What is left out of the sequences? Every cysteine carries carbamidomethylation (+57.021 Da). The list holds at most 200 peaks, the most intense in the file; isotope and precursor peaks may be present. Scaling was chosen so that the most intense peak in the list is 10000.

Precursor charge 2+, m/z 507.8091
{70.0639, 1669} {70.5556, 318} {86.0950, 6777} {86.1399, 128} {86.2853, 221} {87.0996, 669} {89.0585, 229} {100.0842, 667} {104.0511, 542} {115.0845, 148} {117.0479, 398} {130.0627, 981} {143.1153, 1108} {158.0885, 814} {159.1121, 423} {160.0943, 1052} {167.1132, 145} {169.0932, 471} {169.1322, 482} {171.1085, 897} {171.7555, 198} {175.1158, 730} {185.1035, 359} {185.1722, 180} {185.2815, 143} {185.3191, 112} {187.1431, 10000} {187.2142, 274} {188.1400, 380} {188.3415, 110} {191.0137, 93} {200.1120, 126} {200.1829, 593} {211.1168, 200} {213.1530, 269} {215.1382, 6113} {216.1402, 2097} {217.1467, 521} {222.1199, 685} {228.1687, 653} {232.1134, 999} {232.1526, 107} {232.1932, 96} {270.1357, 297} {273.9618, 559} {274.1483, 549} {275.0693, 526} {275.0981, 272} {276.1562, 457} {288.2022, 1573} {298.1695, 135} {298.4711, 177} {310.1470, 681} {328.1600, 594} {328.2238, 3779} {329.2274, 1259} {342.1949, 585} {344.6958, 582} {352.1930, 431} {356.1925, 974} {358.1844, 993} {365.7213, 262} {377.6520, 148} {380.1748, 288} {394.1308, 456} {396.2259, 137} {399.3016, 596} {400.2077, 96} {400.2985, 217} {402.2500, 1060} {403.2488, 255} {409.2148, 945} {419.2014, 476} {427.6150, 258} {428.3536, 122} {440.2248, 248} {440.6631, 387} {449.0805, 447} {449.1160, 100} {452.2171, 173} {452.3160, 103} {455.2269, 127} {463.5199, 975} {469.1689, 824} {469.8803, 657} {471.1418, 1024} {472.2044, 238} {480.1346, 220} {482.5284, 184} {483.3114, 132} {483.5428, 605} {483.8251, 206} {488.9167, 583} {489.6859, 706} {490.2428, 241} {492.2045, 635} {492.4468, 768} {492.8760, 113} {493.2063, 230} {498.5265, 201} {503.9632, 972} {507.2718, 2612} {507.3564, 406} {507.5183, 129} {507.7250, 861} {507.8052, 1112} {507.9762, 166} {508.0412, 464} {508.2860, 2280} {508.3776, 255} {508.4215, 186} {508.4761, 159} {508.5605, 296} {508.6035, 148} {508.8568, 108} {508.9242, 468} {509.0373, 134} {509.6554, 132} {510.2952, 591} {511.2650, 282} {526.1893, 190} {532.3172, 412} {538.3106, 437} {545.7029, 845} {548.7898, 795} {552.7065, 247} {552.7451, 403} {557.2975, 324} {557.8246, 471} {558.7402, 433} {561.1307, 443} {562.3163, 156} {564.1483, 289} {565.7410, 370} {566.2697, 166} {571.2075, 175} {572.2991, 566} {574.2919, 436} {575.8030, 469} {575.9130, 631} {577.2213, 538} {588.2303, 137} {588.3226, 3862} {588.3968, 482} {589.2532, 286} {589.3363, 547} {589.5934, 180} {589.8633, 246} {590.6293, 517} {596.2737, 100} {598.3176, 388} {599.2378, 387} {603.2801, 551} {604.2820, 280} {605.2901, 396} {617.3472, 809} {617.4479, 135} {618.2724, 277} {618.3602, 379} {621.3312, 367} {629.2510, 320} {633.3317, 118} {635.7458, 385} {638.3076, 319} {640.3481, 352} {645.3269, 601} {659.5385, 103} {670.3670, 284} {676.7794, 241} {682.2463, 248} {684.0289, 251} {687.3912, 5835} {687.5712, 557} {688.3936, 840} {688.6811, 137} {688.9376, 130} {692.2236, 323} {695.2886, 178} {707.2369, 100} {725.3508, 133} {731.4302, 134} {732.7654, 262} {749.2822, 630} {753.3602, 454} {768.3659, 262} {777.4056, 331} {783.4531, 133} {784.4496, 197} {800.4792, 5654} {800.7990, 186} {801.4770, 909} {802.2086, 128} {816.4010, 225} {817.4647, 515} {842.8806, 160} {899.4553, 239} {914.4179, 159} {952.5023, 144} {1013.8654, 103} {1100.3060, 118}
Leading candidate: TLIVWNIR
Confidence: 99%
Modified residues: none
Formula: C48H79N13O11
Monoisotopic mass: 1013.6022 Da
Precursor error: +1.4 ppm
Cleavages seen: 6 of 7
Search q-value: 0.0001
Measured neutral mass: 1013.604 Da
Explained peaks: y1 (175.12) | y2 (288.20) | y3 (402.25) | y4 (588.32) | y5 (687.39) | y6 (800.48) | b2 (215.14) | b3 (328.22) | y5-NH3 (670.37) | y6-NH3 (783.45) | a2 (187.14) | prec++ (507.81) | immonium L/I (86.10) | immonium L/I isotope (87.10) | b2 isotope (216.14) | b3 isotope (329.23) | y5 isotope (688.39) | y6 isotope (801.48)

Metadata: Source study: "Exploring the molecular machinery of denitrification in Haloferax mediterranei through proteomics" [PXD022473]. The sample was prepared from Haloferax mediterranei ATCC 33500. Conditions of this sample: strain: R-4 (ATCC 33500); material: membrane fraction (detergent micelles); genotype: wild type; treatment: anaerobic with 50 mM nitrate (denitrifying); time: 6 days anaerobic incubation; medium: 20% salt water with 0.5% yeast extract; extract: Triton X-100 solubilised membrane proteins; method: reversed-phase peptide LC, positive ESI QTOF, Auto MS/MS. Cleaved with trypsin. Fragmented using CID.